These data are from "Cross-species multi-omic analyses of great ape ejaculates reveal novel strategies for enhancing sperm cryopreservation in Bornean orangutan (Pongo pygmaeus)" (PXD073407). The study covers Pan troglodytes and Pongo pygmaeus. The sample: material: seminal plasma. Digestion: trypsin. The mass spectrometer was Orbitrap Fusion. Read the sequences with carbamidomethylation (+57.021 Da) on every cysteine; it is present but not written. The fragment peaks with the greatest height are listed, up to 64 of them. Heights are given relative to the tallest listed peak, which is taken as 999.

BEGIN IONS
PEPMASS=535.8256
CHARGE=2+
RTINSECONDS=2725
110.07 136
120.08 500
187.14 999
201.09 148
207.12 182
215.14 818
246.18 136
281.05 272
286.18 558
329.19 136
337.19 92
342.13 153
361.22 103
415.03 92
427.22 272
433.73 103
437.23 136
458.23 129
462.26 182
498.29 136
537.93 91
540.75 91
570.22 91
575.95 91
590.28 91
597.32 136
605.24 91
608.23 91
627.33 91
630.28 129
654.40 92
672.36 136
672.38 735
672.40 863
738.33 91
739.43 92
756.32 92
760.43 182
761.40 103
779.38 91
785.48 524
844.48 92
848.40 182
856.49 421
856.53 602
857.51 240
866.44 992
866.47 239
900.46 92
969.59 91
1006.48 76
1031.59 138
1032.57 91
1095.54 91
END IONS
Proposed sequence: TLAIPLTDVK - 99%
Monoisotopic mass: 1069.6383 Da; Mass error: -1.6 ppm; Explained intensity: 40%; Stretches of unproven order: P5-L6, T7-D8, V9-K10
Fragment matches: 187.14 a2+, 215.14 b2+, 246.18 y2+, 286.18 b3+, 427.22 internal-PLTD, 462.26 y4+, 654.40 y6-H2O+, 672.38 y6+, 785.48 y7+, 856.53 y8+, 969.59 y9+